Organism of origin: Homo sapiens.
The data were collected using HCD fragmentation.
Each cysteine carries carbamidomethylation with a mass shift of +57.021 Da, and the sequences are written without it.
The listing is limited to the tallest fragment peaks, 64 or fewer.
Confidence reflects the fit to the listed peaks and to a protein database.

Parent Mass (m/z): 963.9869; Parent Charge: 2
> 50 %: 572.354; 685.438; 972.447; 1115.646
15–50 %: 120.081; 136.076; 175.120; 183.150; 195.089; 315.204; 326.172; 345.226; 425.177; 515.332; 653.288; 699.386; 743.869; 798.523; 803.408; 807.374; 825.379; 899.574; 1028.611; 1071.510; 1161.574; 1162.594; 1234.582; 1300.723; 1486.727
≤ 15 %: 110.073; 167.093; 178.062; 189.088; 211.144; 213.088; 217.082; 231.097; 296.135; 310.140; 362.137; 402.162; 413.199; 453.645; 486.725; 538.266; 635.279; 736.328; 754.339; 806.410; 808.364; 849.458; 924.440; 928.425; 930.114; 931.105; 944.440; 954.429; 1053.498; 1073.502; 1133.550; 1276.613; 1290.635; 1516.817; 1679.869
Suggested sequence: FVYSEGQSETILGGLGLR at M+1
Conf.: 0.90
Bonds covered: 11 of 17
Protein match: Aldo-keto reductase family 7 member A3 (AKR7A3, O95154)
Protein's organism: Homo sapiens
Residues the ladder does not order: F1-V2, Y3-E5, G6-Q7, G14-L15, G16-L17
Labelled peaks: 572.354 is y6+, 685.438 is y7+, 1115.646 is y11+, 899.574 is y9+, 136.076 is Imm-Y, 515.332 is y5+, 345.226 is y3+, 120.081 is Imm-F, 798.523 is y8+, 1300.723 is y13+, 1028.611 is y10+, 175.120 is y1+, 1679.869 is y16+, 217.082 is int SE, 213.088 is int ET-H2O, 402.162 is int SEGQ, 231.097 is int ET, 189.088 is int SE-CO